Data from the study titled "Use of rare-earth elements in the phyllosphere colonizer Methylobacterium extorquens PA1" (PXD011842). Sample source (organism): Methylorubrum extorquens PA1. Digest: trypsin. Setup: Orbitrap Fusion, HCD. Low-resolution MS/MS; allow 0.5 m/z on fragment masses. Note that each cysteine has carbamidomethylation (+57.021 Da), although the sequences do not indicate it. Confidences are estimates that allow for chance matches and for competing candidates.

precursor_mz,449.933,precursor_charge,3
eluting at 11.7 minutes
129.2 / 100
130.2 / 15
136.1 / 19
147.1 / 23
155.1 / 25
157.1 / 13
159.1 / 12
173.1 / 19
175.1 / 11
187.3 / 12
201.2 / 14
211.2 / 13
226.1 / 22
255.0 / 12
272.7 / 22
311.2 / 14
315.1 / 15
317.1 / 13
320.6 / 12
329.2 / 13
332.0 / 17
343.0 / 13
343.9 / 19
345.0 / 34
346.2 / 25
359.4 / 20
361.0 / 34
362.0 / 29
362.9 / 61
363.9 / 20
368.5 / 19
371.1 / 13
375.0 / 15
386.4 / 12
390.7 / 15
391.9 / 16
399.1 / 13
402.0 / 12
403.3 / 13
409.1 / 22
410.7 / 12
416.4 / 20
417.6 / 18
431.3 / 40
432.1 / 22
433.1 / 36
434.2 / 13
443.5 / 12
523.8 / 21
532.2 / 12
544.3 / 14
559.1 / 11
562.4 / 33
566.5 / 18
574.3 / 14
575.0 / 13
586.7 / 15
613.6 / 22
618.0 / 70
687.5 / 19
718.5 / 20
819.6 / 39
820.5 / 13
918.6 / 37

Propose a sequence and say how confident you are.
  LSTKVTGVETGKK, 0.99

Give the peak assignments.
129.2 [y1-H2O], 618.0 [y12(2+)], 819.6 [y8], 918.6 [y9], 433.1 [y4], 562.4 [y5], 147.1 [y1], 416.4 [y4-NH3], 718.5 [y7], 173.1 [a2], 687.5 [b7], 201.2 [b2], 434.2 [y4 iso1], 820.5 [y8 iso1], 410.7 [y8(2+)]

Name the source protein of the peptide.
Dihydrolipoyl dehydrogenase (KEC54_09445, A0AAX3WJM0), residues 233 to 245 (other genes whose proteins hold it: 3).

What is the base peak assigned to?
mz=129.2; ion=y1-H2O; description=the last residue (K), charge 1+ after loss of water

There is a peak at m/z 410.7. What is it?
The annotation at m/z 410.7 is y8(2+), which stands for the last 8 residues (TGVETGKK), charge 2+.

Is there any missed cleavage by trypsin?
2, after K4 and K12.